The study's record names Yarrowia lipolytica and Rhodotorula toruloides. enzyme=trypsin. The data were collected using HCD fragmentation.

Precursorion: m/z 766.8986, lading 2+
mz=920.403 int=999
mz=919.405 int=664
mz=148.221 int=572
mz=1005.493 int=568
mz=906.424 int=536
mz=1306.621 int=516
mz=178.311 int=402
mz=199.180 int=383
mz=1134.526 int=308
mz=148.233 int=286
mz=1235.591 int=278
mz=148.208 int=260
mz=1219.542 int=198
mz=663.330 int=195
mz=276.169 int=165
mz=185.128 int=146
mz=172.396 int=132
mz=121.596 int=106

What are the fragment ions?
276.169 -> y2, 663.330 -> y6, 906.424 -> y8, 1005.493 -> y9, 1134.526 -> y10, 1235.591 -> y11, 1306.621 -> y12, 199.180 -> a2, 185.128 -> LA internal

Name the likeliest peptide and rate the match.
LLATEVDQSSNVTR
Assignment confidence: very strong

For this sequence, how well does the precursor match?
m/z (calc) = 766.8994; error = -1.0 ppm.

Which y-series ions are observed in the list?
y2, y6, y8, y9, y10, y11 and y12.

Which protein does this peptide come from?
DNA-directed RNA polymerases I and III subunit RPAC1 (FGENESH: predicted gene_13.171, A0A0K3CPU6, Rhodotorula toruloides), residues 708 to 721 (other genes whose proteins hold it: 2).